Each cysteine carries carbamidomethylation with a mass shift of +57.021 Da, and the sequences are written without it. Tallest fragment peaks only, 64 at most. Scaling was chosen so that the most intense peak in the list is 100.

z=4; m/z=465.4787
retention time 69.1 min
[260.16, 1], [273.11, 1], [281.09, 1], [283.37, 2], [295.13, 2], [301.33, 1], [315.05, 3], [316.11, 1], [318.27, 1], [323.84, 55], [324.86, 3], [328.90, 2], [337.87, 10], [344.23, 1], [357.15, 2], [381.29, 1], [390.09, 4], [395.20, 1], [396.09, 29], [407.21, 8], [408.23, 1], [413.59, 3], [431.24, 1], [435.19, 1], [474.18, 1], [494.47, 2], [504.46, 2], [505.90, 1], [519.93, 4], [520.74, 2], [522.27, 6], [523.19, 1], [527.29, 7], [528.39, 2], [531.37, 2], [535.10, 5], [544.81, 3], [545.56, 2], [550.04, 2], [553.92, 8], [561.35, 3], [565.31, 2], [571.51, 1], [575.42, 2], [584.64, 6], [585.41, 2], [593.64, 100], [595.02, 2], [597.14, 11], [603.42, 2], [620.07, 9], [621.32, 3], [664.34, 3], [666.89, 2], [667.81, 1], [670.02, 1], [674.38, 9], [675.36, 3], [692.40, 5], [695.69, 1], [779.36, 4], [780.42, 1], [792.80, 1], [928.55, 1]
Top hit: AERLGFPCHVAVDMKE [almost certain]
Modifications: only the fixed ones
Elemental formula: C80H127N23O24S2
Precursor mass error: -0.5 ppm
Backbone bonds with an ion: 9 of 15
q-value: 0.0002
Protein: Putative phosphoserine aminotransferase (SPAC1F12.07, Q10349)
Residues: 122-137
Species: Schizosaccharomyces pombe
Neutral mass: 1857.886 Da
Order taken from the database: A1-E2, L4-G5, C8-V10, M14-E16
Peaks accounted for:
mz,ion
407.21,y_3
522.27,y_4
692.40,y_6
544.81,y_9^2
593.64,y_10^2
553.92,y_14^3
357.15,b_3
527.29,b_5
674.38,b_6
337.87,b_6^2
620.07,b_11^2
396.09,y_10^3 or y_7^2
408.23,y_3 isotope
523.19,y_4 isotope
528.39,b_5 isotope

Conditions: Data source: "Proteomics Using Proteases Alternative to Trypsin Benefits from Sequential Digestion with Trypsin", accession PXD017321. The sample comes from Schizosaccharomyces pombe OY26. Conditions of this sample: strain: oy26; material: whole cell lysate; extract: in-gel digest with GluC. Enzyme used for proteolysis: Glu-C. Fragmentation was carried out by CID, with LTQ Orbitrap Elite as the instrument. MS2 resolution: low (0.5 m/z tolerance).